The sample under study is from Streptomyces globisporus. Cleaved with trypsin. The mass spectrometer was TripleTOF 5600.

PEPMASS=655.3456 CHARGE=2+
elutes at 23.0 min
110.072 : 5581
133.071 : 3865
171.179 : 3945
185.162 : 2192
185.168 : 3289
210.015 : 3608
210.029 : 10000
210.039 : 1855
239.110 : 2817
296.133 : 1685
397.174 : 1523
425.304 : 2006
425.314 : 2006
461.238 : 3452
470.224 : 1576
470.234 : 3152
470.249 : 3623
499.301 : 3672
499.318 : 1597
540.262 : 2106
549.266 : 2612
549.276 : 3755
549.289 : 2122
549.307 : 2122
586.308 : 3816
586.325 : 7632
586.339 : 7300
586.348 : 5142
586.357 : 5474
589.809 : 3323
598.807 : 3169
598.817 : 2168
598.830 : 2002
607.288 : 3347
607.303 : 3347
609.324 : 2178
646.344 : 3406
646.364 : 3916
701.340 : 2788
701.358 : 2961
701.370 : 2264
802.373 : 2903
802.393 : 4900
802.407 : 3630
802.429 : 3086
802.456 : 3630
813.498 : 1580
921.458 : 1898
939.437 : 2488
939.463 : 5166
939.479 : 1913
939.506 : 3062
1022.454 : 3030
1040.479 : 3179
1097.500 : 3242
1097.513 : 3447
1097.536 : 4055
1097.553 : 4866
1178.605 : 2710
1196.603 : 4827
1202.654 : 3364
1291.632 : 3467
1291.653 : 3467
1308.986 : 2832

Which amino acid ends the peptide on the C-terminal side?
That is arginine (R).

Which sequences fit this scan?
IVGTHTDSPNLR, 0.99

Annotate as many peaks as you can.
| m/z | ion |
|---|---|
| 110.072 | imm(H) |
| 185.162 | a2 |
| 296.133 | int GTH |
| 461.238 | y8-H2O++ |
| 470.234 | y8++ |
| 499.301 | y4 |
| 540.262 | y10-H2O++ |
| 549.266 | y10++ |
| 586.325 | y5 |
| 589.809 | y11-H2O++ |
| 598.807 | y11++ |
| 609.324 | b6 |
| 646.344 | p-H2O++ |
| 701.358 | y6 |
| 802.407 | y7 |
| 921.458 | y8-H2O |
| 939.463 | y8 |
| 1097.536 | y10 |
| 1178.605 | y11-H2O |
| 1196.603 | y11 |

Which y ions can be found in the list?
y4, y5, y6, y7, y8, y10 and y11.

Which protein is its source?
Probable M18 family aminopeptidase 2 (apeB, A0ABN8V9X9), residues 80 to 91.